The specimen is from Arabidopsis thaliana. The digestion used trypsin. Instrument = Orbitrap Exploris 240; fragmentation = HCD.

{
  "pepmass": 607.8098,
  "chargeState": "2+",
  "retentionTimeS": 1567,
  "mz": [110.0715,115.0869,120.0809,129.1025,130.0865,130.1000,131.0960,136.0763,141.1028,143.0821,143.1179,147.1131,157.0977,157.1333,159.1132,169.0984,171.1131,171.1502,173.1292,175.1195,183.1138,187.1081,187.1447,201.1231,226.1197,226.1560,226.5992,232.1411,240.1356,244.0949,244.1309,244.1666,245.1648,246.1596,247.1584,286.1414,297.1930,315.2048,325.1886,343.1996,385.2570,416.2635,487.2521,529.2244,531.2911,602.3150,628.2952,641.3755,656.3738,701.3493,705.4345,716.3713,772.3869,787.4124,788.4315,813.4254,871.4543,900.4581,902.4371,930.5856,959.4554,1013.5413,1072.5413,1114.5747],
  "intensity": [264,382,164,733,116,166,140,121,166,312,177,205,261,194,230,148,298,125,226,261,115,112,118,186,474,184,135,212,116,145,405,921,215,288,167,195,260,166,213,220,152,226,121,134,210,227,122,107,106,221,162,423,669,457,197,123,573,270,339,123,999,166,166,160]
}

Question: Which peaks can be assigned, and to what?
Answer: {"a2": 115.0869, "b2": 143.0821, "y1": 175.1195, "y2": 232.1411, "internal-GDA": 244.0949, "internal-LGD": 286.1414, "y4": 416.2635, "y5": 531.2911, "y7": 716.3713, "y8": 787.4124, "y9": 902.4371, "y10": 959.4554, "y11": 1072.5413}

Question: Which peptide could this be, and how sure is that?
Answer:
1) AALGDANADAIGR | almost certain